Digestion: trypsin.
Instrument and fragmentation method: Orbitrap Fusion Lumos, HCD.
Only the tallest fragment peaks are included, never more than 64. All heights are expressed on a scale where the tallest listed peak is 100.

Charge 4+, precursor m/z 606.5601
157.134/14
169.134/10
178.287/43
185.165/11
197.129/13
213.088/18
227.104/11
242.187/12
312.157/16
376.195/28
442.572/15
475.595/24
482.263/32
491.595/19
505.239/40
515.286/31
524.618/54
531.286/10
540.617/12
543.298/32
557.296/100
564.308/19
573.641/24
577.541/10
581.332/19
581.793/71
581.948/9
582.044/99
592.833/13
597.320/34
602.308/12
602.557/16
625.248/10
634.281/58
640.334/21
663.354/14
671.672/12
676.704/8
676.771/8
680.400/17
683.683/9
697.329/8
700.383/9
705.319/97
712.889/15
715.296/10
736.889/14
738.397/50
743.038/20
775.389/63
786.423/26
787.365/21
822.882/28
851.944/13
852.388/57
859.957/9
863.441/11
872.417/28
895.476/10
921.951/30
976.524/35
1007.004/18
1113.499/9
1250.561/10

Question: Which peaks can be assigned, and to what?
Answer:
* 169.13 = a2
* 197.13 = b2
* 213.09 = int(PD)
* 312.16 = b3
* 376.20 = y3
* 475.60 = b14^3
* 482.26 = int(PDVGI)
* 505.24 = y4
* 524.62 = b15^3
* 573.64 = b16^3
* 581.33 = b6
* 581.79 = y21^4
* 581.95 = y15^3
* 582.04 = y21^4 M+1
* 597.32 = b17^3
* 602.31 = p-NH3^4
* 602.56 = p-NH3^4 M+1
* 634.28 = y5
* 640.33 = b18^3
* 671.67 = y18^3
* 680.40 = b7
* 705.32 = y6
* 712.89 = b14^2
* 743.04 = y20^3
* 775.39 = y21^3
* 786.42 = b15^2
* 787.37 = y13^2
* 822.88 = y14^2
* 852.39 = y7
* 859.96 = b16^2
* 872.42 = y15^2
* 895.48 = b17^2
* 921.95 = y16^2
* 1007.00 = y18^2
* 1113.50 = y9
* 1250.56 = y10

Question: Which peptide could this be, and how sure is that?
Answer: VPDVGIVVASHVHNFFAEESNR - 99%